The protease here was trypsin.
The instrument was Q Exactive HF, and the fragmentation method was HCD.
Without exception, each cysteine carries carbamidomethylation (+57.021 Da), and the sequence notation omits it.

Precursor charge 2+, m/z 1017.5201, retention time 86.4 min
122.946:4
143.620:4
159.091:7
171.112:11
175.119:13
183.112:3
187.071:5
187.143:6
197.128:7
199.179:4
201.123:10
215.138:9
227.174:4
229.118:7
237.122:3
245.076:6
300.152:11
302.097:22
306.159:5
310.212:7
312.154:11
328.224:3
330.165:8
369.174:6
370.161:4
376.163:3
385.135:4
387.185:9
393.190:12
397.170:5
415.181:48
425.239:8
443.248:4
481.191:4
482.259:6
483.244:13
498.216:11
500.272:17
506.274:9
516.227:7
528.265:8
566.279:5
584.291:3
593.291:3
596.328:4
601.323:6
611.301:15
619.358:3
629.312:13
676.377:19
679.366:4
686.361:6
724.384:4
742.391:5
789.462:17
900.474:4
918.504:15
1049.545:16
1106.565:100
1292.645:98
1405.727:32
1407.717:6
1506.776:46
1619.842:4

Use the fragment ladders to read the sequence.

For the precursor at m/z 1017.5201 in charge state 2+, the neutral mass is 2033.026 Da.

y series | from C-terminus | start H2O + H+ (19.018):
y1 175.119: +156.101 = R
y2 306.159: +131.040 = M
y3 393.190: +87.031 = S
y4 506.274: +113.084 = L/I
y5 619.358: +113.084 = L/I
y6 676.377: +57.019 = G
y7 789.462: +113.085 = L/I
y8 918.504: +129.042 = E
y9 1049.545: +131.041 = M
y10 1106.565: +57.020 = G
y11 1292.645: +186.080 = W
y12 1405.727: +113.082 = L/I
y13 1506.776: +101.049 = T
Remainder from the last y ion to MH+: 527.26 = a gap, left open

b ladder as read from the N-terminus, with a proton (1.007) as the base:
b2 171.112: +170.105 = a gap consistent with A + V, or G + L/I
b3 300.152: +129.040 = E
b4 415.181: +115.029 = D
b5 528.265: +113.084 = L/I
b6 629.312: +101.047 = T
b7 742.391: +113.079 = L/I

From these steps alone: [170.105 Da]EDLTLWGMELGLLSMR. L is written for L/I.

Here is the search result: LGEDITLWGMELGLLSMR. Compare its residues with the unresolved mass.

Gap 170.105 -> LG (170.106)
Peptide mass: 2033.033 Da (calculated).

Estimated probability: 0.99
Peaks accounted for: y10+ = 1106.565, y11+ = 1292.645, b4+ = 415.181, y13+ = 1506.776, y12+ = 1405.727, GED internal = 302.097, y6+ = 676.377, y7+ = 789.462, a5+ = 500.272, y9+ = 1049.545, b6-H2O+ = 611.301, y8+ = 918.504, y1+ = 175.119, b6+ = 629.312, y3+ = 393.190, b2+ = 171.112, DIT-H2O internal = 312.154, b3+ = 300.152, LS internal = 201.123, a4+ = 387.185, y4+ = 506.274, IT internal = 215.138, b5+ = 528.265, DIT internal = 330.165, IT-H2O internal = 197.128, DI internal = 229.118, ITL-H2O internal = 310.212, imm. W = 159.091, ED internal = 245.076, IT-CO internal = 187.143, GE internal = 187.071, b4-H2O+ = 397.170, b7+ = 742.391, y2+ = 306.159, b7-H2O+ = 724.384, DITL internal = 443.248, LL-CO internal = 199.179, LL internal = 227.174, y5+ = 619.358, LS-H2O internal = 183.112, ITL internal = 328.224, y3-NH3+ = 376.163